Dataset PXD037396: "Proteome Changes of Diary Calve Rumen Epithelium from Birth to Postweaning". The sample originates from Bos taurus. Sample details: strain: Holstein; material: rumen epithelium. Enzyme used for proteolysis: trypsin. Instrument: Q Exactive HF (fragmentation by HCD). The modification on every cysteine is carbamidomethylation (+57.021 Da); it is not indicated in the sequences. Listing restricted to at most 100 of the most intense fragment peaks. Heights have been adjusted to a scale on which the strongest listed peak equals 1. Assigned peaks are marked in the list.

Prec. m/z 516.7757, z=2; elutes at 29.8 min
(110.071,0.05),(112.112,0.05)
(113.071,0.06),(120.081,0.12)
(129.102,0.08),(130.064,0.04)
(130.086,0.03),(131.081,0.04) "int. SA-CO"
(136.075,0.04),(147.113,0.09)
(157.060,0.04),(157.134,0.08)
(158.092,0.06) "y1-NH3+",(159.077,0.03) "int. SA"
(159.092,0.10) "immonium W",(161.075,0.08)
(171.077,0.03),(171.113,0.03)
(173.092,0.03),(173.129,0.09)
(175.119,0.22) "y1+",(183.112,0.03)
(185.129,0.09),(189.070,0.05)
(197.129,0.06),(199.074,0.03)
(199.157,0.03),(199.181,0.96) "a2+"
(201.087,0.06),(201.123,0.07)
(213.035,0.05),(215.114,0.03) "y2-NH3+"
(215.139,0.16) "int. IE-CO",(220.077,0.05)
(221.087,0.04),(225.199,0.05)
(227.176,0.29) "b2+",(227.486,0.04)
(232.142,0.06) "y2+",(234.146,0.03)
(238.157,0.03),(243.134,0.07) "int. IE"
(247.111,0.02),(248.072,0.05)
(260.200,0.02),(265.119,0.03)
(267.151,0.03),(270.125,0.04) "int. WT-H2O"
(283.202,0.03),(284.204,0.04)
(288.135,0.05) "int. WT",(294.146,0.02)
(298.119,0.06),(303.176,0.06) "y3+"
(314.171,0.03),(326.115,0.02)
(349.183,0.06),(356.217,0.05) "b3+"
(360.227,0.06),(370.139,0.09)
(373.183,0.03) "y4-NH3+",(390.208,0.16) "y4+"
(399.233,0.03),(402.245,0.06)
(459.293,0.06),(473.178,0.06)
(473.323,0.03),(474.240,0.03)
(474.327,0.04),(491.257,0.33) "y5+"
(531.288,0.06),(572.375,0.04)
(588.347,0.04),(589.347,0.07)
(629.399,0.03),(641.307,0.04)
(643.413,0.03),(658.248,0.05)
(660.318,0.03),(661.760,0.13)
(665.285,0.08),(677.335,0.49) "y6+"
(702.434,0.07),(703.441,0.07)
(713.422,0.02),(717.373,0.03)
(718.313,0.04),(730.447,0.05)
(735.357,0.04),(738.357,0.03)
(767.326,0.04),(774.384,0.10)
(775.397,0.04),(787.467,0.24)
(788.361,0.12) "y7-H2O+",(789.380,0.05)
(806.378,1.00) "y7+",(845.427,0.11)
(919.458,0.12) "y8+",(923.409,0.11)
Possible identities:
- LIEWTSAGR - 99%
Elemental formula: C46H73N13O14 | Calculated mass: 1031.5400 Da | Share of listed intensity explained: 52% | Bond coverage: 8 of 8 | Precursor neutral mass: 1031.537 Da